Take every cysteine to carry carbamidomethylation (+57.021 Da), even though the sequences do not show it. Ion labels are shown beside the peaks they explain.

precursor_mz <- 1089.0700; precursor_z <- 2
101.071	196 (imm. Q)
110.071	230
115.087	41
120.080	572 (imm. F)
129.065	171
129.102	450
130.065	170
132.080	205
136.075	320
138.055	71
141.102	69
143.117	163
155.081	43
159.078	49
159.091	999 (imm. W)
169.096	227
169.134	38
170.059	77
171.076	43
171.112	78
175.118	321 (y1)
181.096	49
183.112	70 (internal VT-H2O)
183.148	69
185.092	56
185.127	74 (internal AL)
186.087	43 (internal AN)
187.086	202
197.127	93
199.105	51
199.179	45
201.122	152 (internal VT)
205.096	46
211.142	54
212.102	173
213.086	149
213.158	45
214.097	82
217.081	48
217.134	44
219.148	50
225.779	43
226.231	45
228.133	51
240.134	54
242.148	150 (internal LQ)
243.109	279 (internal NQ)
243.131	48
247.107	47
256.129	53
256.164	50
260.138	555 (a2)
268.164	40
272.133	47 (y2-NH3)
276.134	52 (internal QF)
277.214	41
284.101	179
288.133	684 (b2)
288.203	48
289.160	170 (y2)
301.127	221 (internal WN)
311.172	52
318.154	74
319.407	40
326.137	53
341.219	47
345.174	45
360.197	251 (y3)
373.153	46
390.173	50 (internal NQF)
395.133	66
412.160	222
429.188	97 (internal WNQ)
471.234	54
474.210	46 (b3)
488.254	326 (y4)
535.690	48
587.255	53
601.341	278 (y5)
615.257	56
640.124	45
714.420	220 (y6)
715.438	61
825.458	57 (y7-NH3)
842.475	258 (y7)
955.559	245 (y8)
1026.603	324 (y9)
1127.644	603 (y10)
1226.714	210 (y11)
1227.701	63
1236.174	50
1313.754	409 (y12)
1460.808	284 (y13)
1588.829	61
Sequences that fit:
1. TWWNQFSVTALQLLQANR isolated at M+1 (prob. 90%)
Mods: none; Formula: C100H150N28O27; Monoisotopic mass: 2175.1225 Da; Explained intensity: 60%; Bonds covered: 15 of 17; Species: Homo sapiens

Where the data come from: The sample analysed here came from Homo sapiens. Cells stimulated with interleukin 1-beta, fractionated into cytoplasmic fraction; proteins digested for bottom-up data-dependent LC-MS/MS on a Q Exactive Orbitrap; MaxQuant label-free quantification. Experimental condition: strain: HUVEC (primary human umbilical vein endothelial cells); material: endothelial cells; treatment: interleukin 1-beta; extract: cytoplasmic fraction; method: Q Exactive, data-dependent acquisition, label-free. Protease used: trypsin. The data were collected using HCD fragmentation.